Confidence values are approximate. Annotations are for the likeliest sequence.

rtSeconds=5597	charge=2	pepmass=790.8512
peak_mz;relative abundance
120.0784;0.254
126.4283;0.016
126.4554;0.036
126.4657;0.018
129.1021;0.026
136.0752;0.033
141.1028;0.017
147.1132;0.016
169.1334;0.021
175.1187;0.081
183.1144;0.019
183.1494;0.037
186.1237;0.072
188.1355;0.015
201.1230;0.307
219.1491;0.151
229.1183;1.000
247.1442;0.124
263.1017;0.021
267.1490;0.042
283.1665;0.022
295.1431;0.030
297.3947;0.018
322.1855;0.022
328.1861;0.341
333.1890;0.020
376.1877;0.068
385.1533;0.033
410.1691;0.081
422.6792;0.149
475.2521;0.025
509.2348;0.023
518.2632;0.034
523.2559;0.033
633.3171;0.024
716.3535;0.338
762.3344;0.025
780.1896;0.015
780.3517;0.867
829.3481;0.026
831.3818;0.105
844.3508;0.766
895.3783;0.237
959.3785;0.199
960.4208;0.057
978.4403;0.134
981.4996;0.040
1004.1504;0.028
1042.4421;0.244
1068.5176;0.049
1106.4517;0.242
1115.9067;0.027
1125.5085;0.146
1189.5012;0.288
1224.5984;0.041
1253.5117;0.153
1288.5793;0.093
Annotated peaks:
ion	m/z
F immonium	120.0784
y1	175.1187
a2	201.1230
VF-28 internal	219.1491
b2	229.1183
VF internal	247.1442
FD internal	263.1017
FF-28 internal	267.1490
FF internal	295.1431
y2	322.1855
b3	328.1861
EVF internal	376.1877
FFD internal	410.1691
y6^2	422.6792
b4	475.2521
EVFF internal	523.2559
y6-64	780.3517
y6	844.3508
y7-64	895.3783
y7	959.3785
y8-64	1042.4421
y8	1106.4517
y9	1253.5117
y10-64	1288.5793
First choice: VEVFFDPM[+15.9949]MM[+15.9949]FR, 40%; alternatively VEVFFDPM[+15.9949]M[+15.9949]MFR, 35%; alternatively VEVFFDPMM[+15.9949]M[+15.9949]FR, 20%
Same sequence; the site is what is uncertain.
Taxon: Sordaria macrospora
Measured neutral mass: 1579.688 Da

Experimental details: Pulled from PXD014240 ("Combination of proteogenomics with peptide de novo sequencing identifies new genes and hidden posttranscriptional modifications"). Source species: Sordaria macrospora. Experimental condition: strain: R19027 (wild type); genotype: wild type; genome: PRJNA391581; material: mycelium; time: 7 days; medium: BMM liquid medium; method: trypsin digestion, pH 8. The digest was prepared with trypsin.